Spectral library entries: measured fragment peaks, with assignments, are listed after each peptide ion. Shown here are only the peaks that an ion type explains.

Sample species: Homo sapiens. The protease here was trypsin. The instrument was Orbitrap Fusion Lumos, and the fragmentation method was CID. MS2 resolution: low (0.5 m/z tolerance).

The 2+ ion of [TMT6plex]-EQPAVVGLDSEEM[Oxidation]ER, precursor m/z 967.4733
331.36 19 a1
359.13 31 b1
487.21 35 b2
655.35 47 b4
676.10 82 y12++
754.51 100 b5
796.38 38 y6
853.42 34 b6
1081.56 46 y9
1138.71 86 b9
1447.71 32 y13
1483.81 63 b12
Confidence: very high, 99%

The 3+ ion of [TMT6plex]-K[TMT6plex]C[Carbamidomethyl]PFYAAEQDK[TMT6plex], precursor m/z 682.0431
376.19 60 y1
491.32 20 y2
577.94 82 b5++
613.57 100 b6++
619.24 33 y3
649.11 80 b7++ or y9++
748.36 31 y4
819.38 28 y5
835.23 76 b10++
890.47 31 y6
891.44 17 y6 isotope
Confidence: very high, 99%

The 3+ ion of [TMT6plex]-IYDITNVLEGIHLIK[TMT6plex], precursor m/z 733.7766
370.18 20 y4++
376.33 24 y1
489.32 100 y2
490.15 26 y2 isotope
524.69 31 b7++
602.33 43 y3
790.03 35 y12++
799.63 79 b12++
856.16 45 b13++
949.23 30 b6
1048.43 22 b7
1347.85 23 b10 or y10-NH3
Confidence: very high, 99%

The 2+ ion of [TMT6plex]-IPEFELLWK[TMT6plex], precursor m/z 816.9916
315.25 4 a1
343.21 29 b1
376.30 16 y1
562.32 26 y2
569.38 14 b3
646.17 5 y8++
658.46 5 y3-NH3
675.42 15 y3
788.47 8 y4
845.55 8 b5
958.62 16 b6
1064.65 17 y6
1071.57 14 b7
1290.81 100 y8
1291.83 34 y8 isotope
Confidence: very high, 99%

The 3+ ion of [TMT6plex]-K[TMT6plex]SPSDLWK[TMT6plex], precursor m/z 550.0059
376.25 9 y1
487.38 100 b5++
562.29 8 y2
563.30 3 y2 isotope
636.85 4 b7++
658.45 3 y3-NH3
675.43 32 y3
676.43 7 y3 isotope
773.40 12 y4-NH3
973.59 3 b5
974.49 3 y6
Confidence: high, 95%